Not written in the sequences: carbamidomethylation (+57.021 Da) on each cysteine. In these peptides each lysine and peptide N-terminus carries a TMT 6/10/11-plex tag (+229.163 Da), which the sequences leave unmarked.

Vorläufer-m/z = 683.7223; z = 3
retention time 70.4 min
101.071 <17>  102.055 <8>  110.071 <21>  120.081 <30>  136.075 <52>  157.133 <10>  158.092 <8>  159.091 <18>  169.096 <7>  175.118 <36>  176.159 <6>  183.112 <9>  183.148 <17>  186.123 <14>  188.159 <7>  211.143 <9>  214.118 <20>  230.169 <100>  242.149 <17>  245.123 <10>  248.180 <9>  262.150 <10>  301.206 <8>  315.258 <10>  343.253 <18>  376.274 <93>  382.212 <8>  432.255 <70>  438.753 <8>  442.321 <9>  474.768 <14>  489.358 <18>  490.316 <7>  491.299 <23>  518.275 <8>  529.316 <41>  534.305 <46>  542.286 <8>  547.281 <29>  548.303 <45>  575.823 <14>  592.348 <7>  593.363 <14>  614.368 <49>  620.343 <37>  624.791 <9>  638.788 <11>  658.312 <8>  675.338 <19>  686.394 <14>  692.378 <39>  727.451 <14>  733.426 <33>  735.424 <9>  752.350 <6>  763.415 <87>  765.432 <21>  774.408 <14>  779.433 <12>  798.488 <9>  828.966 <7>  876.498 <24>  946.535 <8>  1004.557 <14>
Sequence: ALDYALQVNVIEDK
How sure: confident
Mods: only the fixed ones
Molecular formula: C87[13C]8H155N19[15N]2O28
Calculated mass: 2048.1560 Da
Error: -5.3 ppm
Explained intensity: 43%
Bonds covered: 11 of 13
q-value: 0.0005
From protein: Arf-GAP with coiled-coil, ANK repeat and PH domain-containing protein 1 (Acap1, Q8K2H4)
Order not shown by the fragments: L2-D3, N9-V10
Annotation: 101.071 -> immonium Q; 102.055 -> immonium E; 136.075 -> immonium Y; 230.169 -> tag ion; 301.206 -> b1; 376.274 -> y1; 491.299 -> y2; 529.316 -> b3; 620.343 -> y3; 692.378 -> b4; 733.426 -> y4; 735.424 -> a5; 763.415 -> b5; 876.498 -> b6; 946.535 -> y6; 1004.557 -> b7

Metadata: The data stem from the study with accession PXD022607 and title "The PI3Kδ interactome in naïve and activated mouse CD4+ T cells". The sample was sourced from Mus musculus. Sample conditions: material: CD4+ T cell blasts; extract: streptavidin affinity purification; mixed: p110δ-AviTag vs control pull-down, unstimulated vs TCR-stimulated. Proteins were cut into peptides with trypsin. Acquisition: HCD on Q Exactive Plus.